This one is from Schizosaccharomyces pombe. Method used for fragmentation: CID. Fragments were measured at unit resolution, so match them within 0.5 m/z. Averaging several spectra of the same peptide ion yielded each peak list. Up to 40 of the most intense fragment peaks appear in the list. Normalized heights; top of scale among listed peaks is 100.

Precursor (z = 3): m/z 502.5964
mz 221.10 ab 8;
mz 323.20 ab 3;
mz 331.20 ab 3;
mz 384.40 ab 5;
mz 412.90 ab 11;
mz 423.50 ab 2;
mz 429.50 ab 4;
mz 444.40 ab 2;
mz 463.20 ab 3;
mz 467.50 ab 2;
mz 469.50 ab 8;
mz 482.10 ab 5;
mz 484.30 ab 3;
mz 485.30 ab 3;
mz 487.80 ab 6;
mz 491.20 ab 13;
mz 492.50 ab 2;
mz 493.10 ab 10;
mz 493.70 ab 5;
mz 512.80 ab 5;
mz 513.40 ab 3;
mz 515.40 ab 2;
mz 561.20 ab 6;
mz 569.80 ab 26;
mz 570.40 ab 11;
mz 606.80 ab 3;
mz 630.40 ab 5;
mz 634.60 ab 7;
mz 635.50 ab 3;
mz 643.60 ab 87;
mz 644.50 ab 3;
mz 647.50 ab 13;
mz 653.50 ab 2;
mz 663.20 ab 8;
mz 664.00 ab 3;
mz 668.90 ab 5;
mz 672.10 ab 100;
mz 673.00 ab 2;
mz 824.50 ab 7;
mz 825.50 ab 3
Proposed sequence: YGFNSIGHDAILAK (99%)
Formula: C69H104N18O20 | Theoretical neutral mass: 1504.7674 Da | Intensity explained: 69% | Source protein: Dihydroorotate dehydrogenase (quinone), mitochondrial (ura3, P32747) | Species: Schizosaccharomyces pombe | Order not shown by the fragments: L12-K14
What each peak is:
mz 221.10 ab 8 ann b2;
mz 323.20 ab 3 ann none;
mz 331.20 ab 3 ann y3;
mz 384.40 ab 5 ann y7^2;
mz 412.90 ab 11 ann y8^2;
mz 423.50 ab 2 ann none;
mz 429.50 ab 4 ann none;
mz 444.40 ab 2 ann y4;
mz 463.20 ab 3 ann none;
mz 467.50 ab 2 ann none;
mz 469.50 ab 8 ann y9^2;
mz 482.10 ab 5 ann b4;
mz 484.30 ab 3 ann none;
mz 485.30 ab 3 ann none;
mz 487.80 ab 6 ann none;
mz 491.20 ab 13 ann none;
mz 492.50 ab 2 ann none;
mz 493.10 ab 10 ann none;
mz 493.70 ab 5 ann none;
mz 512.80 ab 5 ann y10^2;
mz 513.40 ab 3 ann none;
mz 515.40 ab 2 ann y5;
mz 561.20 ab 6 ann none;
mz 569.80 ab 26 ann y11^2;
mz 570.40 ab 11 ann none;
mz 606.80 ab 3 ann none;
mz 630.40 ab 5 ann y6;
mz 634.60 ab 7 ann none;
mz 635.50 ab 3 ann none;
mz 643.60 ab 87 ann y12^2;
mz 644.50 ab 3 ann none;
mz 647.50 ab 13 ann none;
mz 653.50 ab 2 ann none;
mz 663.20 ab 8 ann none;
mz 664.00 ab 3 ann none;
mz 668.90 ab 5 ann none;
mz 672.10 ab 100 ann y13^2;
mz 673.00 ab 2 ann none;
mz 824.50 ab 7 ann y8;
mz 825.50 ab 3 ann y8+i